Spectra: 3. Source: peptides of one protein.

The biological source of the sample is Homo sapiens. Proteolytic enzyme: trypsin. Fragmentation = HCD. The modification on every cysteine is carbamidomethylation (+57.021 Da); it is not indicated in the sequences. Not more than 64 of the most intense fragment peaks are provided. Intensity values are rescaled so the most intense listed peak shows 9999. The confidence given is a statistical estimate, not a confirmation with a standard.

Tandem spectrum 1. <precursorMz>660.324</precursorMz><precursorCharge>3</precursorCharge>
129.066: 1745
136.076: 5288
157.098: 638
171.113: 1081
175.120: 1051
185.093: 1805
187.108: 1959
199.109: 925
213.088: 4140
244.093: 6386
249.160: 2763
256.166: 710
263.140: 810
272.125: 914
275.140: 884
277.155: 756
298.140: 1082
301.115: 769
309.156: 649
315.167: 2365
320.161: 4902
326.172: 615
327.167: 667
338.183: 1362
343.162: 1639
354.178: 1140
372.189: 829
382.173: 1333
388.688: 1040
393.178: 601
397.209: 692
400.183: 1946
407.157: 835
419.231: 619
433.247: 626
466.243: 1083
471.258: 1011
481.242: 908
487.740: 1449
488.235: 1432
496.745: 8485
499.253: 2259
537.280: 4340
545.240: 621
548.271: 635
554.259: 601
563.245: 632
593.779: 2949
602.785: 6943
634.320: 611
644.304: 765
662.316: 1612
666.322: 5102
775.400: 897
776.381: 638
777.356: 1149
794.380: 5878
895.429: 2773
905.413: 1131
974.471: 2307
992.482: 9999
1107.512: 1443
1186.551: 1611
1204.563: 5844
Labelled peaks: 175.12 is y1+ +R | 338.18 is y2+ +Y | 466.24 is y3+ +Q | 537.28 is y4+ +A | 666.32 is y5+ +E | 794.38 is y6+ +Q | 895.43 is y7+ +T | 992.48 is y8+ +P | 496.75 is y8++ | 1107.51 is y9+ +D | 554.26 is y9++ | 1204.56 is y10+ +P | 602.79 is y10++ | 129.07 is b2+ +GA | 244.09 is b3+ +D | 343.16 is b4+ +V | 400.18 is b5+ +G | 499.25 is b6+ +V | 662.32 is b7+ +Y | 775.40 is b8+ +I | 777.36 is y6-NH3+ | 388.69 is y6-H2O++ | 974.47 is y8-H2O+ | 487.74 is y8-H2O++ | 488.24 is y8-NH3++ | 1186.55 is y10-H2O+ | 593.78 is y10-H2O++ | 382.17 is b5-H2O+ | 481.24 is b6-H2O+ | 644.30 is b7-H2O+ | 315.17 is a4+ | 372.19 is a5+ | 471.26 is a6+ | 634.32 is a7+ | 157.10 is int(VG) | 171.11 is int(PT-CO) | 185.09 is int(PD-CO) | 199.11 is int(PT) | 213.09 is int(PD) | 249.16 is int(YI-CO) | 256.17 is int(VGV) | 263.14 is int(VY) | 272.13 is int(DVG) | 277.16 is int(YI) | 309.16 is int(PTQ-H2O) | 320.16 is int(GVY) | 326.17 is int(IPD) | 327.17 is int(PTQ) | 419.23 is int(VGVY) | 433.25 is int(GVYI) | 136.08 is Y immonium
Potential peptides: {"GADVGVYIPDPTQEAQYR": 0.99}

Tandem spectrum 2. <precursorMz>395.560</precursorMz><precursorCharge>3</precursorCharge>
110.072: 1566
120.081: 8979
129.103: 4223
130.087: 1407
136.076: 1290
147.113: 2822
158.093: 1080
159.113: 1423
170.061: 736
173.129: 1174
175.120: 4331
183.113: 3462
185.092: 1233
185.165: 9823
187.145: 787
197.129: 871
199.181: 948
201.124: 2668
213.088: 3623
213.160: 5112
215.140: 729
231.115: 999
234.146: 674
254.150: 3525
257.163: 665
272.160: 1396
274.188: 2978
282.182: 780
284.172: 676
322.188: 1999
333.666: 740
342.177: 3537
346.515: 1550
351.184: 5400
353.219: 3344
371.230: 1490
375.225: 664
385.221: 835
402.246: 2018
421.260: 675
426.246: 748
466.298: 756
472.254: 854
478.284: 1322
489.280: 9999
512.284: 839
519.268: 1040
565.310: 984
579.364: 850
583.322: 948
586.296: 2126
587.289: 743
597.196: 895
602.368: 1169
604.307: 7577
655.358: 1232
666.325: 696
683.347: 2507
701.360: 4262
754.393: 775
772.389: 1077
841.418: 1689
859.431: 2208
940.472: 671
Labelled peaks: 175.12 is y1+ +R | 274.19 is y2+ +V | 402.25 is y3+ +Q | 489.28 is y4+ +S | 604.31 is y5+ +D | 701.36 is y6+ +P | 351.18 is y6++ | 859.43 is y8+ +SA | 213.16 is b2+ +LV | 158.09 is y1-NH3+ | 257.16 is y2-NH3+ | 385.22 is y3-NH3+ | 472.25 is y4-NH3+ | 586.30 is y5-H2O+ | 683.35 is y6-H2O+ | 342.18 is y6-H2O++ | 754.39 is y7-H2O+ | 841.42 is y8-H2O+ | 185.17 is a2+ | 173.13 is int(IS-CO) | 183.11 is int(IS-H2O) | 185.09 is int(PD-CO) | 201.12 is int(IS) | 213.09 is int(PD) | 254.15 is int(ISA-H2O) | 272.16 is int(ISA) | 371.23 is int(VISA)
Potential peptides: {"LVISAPDSQVR": 0.99}

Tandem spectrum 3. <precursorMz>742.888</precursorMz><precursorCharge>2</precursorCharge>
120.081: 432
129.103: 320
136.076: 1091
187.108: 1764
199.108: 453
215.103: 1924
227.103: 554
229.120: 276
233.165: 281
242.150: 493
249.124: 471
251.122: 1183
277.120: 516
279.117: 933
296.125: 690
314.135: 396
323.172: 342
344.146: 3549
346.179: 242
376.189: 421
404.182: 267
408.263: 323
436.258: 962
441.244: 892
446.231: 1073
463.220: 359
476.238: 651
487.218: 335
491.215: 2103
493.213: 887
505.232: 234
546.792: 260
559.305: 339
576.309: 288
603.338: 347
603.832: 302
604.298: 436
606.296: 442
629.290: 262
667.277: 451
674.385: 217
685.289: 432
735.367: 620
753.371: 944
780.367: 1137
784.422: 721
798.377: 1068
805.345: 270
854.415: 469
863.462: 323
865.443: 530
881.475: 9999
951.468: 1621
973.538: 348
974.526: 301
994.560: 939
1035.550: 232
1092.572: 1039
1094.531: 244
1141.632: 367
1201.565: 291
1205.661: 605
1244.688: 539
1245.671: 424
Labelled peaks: 446.23 is y4+ | 559.31 is y5+ +L | 784.42 is y7+ +PQ | 881.48 is y8+ +P | 441.24 is y8++ | 994.56 is y9+ +L | 1141.63 is y10+ +F | 215.10 is b2+ +DV | 344.15 is b3+ +E | 491.22 is b4+ +F | 604.30 is b5+ +L | 129.10 is y1-H2O+ | 863.46 is y8-H2O+ | 187.11 is a2+ | 463.22 is a4+ | 576.31 is a5+ | 229.12 is int(VE) | 242.15 is int(QL) | 249.12 is int(EF-CO) | 277.12 is int(EF) | 323.17 is int(PPQ) | 376.19 is int(VEF) | 436.26 is int(LPPQ) | 120.08 is F immonium
Potential peptides: {"DVEFLPPQLPSDK": 0.99}

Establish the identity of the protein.
Mediator of RNA polymerase II transcription subunit 13 (MED13, Q9UHV7).